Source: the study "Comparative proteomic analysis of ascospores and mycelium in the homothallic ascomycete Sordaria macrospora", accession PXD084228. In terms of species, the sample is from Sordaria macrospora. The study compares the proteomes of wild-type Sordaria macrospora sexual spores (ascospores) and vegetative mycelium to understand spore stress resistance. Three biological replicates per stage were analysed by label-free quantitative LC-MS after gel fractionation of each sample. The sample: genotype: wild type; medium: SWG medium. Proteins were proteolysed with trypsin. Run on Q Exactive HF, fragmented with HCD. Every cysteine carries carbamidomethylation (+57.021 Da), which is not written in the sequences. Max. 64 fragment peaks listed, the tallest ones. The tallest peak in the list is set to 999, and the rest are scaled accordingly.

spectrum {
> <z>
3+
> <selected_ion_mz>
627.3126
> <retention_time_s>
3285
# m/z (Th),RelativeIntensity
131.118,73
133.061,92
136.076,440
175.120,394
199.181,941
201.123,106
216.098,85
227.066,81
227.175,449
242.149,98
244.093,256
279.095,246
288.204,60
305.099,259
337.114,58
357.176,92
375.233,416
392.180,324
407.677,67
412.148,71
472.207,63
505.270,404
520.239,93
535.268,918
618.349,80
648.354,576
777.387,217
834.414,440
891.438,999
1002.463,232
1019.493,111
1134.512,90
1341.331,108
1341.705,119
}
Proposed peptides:
1) LIYDLQDQGGELCSLR | 99%
Mods: only the fixed ones
Theoretical neutral mass: 1878.9146 Da
Precursor mass error: +0.7 ppm
Bonds covered: 13 of 15
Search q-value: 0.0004
From protein: Histidine--tRNA ligase, mitochondrial (SMACR_05873, A0A8S8ZJA7)
Position in protein: 136-151
Order taken from the database: Y3-D4
Matched peaks: 175.120 = y1 +R | 288.204 = y2 +L | 375.233 = y3 +S | 535.268 = y4 +C | 648.354 = y5 +L | 777.387 = y6 +E | 834.414 = y7 +G | 891.438 = y8 +G | 1019.493 = y9 +Q | 1134.512 = y10 +D | 227.175 = b2 +LI | 505.270 = b4 +YD | 618.349 = b5 +L | 1002.463 = y9-NH3 | 199.181 = a2 | 201.123 = int(SL) | 216.098 = int(QD-CO) | 242.149 = int(LQ) | 244.093 = int(QD) | 279.095 = int(YD) | 357.176 = int(DLQ) | 392.180 = int(IYD) | 472.207 = int(DLQD) | 520.239 = int(YDLQ) | 136.076 = Imm-Y